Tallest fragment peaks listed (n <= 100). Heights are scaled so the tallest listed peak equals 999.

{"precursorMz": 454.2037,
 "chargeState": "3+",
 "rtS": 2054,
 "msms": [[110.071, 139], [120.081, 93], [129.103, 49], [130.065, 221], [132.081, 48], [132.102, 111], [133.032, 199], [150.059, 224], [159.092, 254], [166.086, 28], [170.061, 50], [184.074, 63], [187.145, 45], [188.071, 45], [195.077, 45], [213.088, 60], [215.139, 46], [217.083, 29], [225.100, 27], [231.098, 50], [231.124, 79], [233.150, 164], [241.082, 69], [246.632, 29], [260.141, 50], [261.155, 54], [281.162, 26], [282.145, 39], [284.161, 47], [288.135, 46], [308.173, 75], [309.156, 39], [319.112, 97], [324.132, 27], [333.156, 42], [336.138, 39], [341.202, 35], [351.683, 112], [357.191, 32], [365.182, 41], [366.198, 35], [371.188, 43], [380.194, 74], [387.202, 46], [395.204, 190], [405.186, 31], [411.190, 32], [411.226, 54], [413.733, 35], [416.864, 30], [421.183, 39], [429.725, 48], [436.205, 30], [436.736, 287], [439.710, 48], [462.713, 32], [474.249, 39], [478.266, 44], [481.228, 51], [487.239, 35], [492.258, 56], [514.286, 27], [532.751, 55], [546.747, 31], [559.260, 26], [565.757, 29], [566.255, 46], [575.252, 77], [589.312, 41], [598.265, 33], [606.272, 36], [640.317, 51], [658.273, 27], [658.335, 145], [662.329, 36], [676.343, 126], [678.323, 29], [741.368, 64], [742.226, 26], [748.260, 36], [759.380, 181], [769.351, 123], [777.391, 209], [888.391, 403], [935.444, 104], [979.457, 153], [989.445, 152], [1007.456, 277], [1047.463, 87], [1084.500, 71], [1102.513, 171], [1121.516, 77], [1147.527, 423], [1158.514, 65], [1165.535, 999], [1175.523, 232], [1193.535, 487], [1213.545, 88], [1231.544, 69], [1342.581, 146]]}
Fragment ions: 110.071 H immonium | 150.059 y1 | 159.092 W immonium | 231.098 a2 | 241.082 b2-H2O | 336.138 y2 | 411.190 y9(3+) | 429.725 y6(2+) | 462.713 b7(2+) | 487.239 y7(2+) | 606.272 b9(2+) | 769.351 b6-H2O | 1007.456 b8-H2O | 1084.500 y8-H2O | 1102.513 y8 | 1193.535 b9-H2O | 1213.545 y9-H2O | 1231.544 y9
Putative IDs:
* EEEDRKHTWM (99%)
Chemical formula: C57H85N17O20S; Calculated monoisotopic mass: 1359.5877 Da; Intensity explained: 23%; Cleavages seen: 7 of 9; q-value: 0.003; Precursor neutral mass: 1359.589 Da

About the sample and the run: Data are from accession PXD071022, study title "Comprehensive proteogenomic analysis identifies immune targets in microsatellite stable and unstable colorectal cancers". Organism: Homo sapiens. The sample: material: primary tumor tissue (large intestine); clinical group: colorectal adenocarcinoma; extract: HLA class I peptides (W6/32 immunoprecipitation). The peptides were analyzed without enzymatic digestion. These spectra were measured on Orbitrap Ascend.